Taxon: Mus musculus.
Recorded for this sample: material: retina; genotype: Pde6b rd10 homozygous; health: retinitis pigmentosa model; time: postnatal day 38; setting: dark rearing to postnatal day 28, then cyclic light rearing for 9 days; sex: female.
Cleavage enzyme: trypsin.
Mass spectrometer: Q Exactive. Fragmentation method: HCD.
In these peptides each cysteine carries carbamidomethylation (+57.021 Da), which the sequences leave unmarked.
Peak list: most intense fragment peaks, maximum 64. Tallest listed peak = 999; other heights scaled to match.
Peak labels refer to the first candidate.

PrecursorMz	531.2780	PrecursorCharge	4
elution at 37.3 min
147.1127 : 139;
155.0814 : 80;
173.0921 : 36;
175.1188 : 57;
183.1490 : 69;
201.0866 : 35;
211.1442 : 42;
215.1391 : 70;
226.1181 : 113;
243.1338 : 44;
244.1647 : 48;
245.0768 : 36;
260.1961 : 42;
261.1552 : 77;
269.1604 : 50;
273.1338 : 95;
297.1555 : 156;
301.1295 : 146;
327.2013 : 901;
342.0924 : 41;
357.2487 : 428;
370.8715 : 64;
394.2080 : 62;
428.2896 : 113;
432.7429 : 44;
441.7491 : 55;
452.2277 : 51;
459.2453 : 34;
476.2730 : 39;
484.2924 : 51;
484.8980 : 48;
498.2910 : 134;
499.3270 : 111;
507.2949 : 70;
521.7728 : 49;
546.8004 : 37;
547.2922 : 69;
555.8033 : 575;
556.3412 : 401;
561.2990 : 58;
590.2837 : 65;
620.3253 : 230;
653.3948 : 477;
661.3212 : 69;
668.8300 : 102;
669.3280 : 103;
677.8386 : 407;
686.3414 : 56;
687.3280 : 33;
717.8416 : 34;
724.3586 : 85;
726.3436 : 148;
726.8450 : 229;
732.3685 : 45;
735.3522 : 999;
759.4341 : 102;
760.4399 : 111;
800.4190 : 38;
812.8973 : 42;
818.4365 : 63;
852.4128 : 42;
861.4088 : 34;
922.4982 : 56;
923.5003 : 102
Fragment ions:
147.11,y1
155.08,internal PG
183.15,internal PL-CO
211.14,internal PL
215.14,internal TL
226.12,internal PGA
245.08,internal DE
260.20,y2
261.16,b6+++
297.16,internal PGAA
357.25,y3
370.87,b9+++
394.21,internal PGAAP
428.29,y4
432.74,b7-H2O++
441.75,b7++
452.23,b11+++
498.29,b8++
499.33,y5
507.29,internal PGAAPL
546.80,b9-H2O++
547.29,b9-NH3++
555.80,b9++
556.34,y6
620.33,b10++
668.83,b11-H2O++
669.33,b11-NH3++
677.84,b11++
726.34,b12-H2O++
726.85,b12-NH3++
735.35,b12++
Putative peptide: RRKPDQTLDEDDPGAAPLK
Confidence: very strong, 98%
Modifications: none | Chemical formula: C89H148N28O32 | Precursor error: +0.7 ppm | Bonds covered: 13 of 18 | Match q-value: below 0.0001 | Protein match: Basigin (Bsg, P18572) | Taxon: Mus musculus | Stretches of unproven order: R1-Q6